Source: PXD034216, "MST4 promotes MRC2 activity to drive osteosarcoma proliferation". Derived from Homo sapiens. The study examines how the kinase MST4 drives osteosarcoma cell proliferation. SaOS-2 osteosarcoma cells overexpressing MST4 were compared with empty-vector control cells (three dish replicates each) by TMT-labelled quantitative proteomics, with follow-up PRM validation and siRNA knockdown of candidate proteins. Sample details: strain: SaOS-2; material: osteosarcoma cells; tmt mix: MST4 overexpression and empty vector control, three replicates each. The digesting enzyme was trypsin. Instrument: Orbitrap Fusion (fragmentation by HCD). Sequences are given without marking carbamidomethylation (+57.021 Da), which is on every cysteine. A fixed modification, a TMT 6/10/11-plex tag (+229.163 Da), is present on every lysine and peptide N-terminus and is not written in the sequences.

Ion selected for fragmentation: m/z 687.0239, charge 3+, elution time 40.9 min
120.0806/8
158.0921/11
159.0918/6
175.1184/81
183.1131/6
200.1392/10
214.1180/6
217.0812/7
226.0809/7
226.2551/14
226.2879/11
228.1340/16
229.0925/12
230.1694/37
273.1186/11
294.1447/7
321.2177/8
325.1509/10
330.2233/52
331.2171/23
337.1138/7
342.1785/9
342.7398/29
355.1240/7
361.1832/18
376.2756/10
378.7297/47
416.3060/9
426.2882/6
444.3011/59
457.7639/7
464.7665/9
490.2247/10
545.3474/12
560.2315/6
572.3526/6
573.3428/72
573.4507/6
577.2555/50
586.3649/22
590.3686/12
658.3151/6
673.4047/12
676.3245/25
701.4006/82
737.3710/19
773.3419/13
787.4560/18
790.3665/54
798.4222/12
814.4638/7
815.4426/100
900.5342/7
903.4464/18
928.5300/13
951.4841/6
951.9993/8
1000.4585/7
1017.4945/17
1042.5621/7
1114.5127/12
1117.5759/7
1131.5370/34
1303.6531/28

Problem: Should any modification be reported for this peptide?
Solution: No, none.

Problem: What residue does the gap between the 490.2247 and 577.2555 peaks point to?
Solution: The difference is 87.0308, which corresponds to serine (S), residue mass 87.0320.

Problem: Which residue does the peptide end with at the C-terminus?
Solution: R = arginine.

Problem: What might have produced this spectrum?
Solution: {"TIEQNINNLNVSEADR": "99%"}

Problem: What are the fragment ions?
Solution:
- 158.0921: y1-NH3
- 175.1184: y1
- 200.1392: int(NI-CO)
- 214.1180: int(NV)
- 217.0812: int(SE)
- 228.1340: int(NI)
- 229.0925: int(NN)
- 230.1694: tag ion
- 273.1186: y2-NH3
- 331.2171: b1
- 342.1785: int(NIN)
- 361.1832: y3
- 416.3060: a2
- 426.2882: b2-H2O
- 444.3011: b2
- 490.2247: y4
- 545.3474: a3
- 560.2315: y5-NH3
- 573.3428: b3
- 577.2555: y5
- 658.3151: y6-H2O
- 673.4047: a4
- 676.3245: y6
- 701.4006: b4
- 773.3419: y7-NH3
- 790.3665: y7
- 798.4222: b5-NH3
- 815.4426: b5
- 900.5342: a6
- 903.4464: y8
- 928.5300: b6
- 1000.4585: y9-NH3
- 1017.4945: y9
- 1042.5621: b7
- 1114.5127: y10-NH3
- 1131.5370: y10

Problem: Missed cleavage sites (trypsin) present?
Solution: The peptide contains none.

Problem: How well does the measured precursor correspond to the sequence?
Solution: Error -2.2 ppm vs. calculated m/z 687.0254.

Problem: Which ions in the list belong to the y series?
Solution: y1, y3, y4, y5, y6, y7, y8, y9 and y10.